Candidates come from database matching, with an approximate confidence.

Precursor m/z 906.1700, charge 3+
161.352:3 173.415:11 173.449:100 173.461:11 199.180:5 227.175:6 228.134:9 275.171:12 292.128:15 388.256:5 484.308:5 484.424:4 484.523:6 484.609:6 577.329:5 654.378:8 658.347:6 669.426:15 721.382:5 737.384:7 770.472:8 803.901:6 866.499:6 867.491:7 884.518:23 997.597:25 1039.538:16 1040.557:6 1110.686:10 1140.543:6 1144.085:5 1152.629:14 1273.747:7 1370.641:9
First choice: LLAEQVQEQIYQYILNTPIAIGAK (confidence 99%)
Mods: none; Formula: C125H202N30O37; Theoretical neutral mass: 2715.4847 Da; Intensity explained: 49%; Protein match: DNA-binding FadR family transcriptional regulator (ABID13_001663, A0A3E2VE42); Position in protein: 11-34; Stretches of unproven order: A3-V6, Q7-Q9, Y11-Q12, P18-A20, G22-K24
Labelled peaks: 199.180 (a2) | 227.175 (b2) | 228.134 (int. QV) | 275.171 (y3) | 292.128 (int. YQ) | 388.256 (y4) | 654.378 (b6) | 669.426 (y7) | 770.472 (y8) | 866.499 (y9-H2O) | 867.491 (y9-NH3) | 884.518 (y9) | 997.597 (y10) | 1039.538 (b9) | 1110.686 (y11) | 1152.629 (b10) | 1273.747 (y12)

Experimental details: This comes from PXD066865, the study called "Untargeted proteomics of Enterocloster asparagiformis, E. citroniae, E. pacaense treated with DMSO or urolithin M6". Recorded for this sample: material: cell lysate; treatment: vehicle (DMSO); time: 4 h. Proteins were digested with trypsin. The mass spectrometer was Orbitrap Fusion.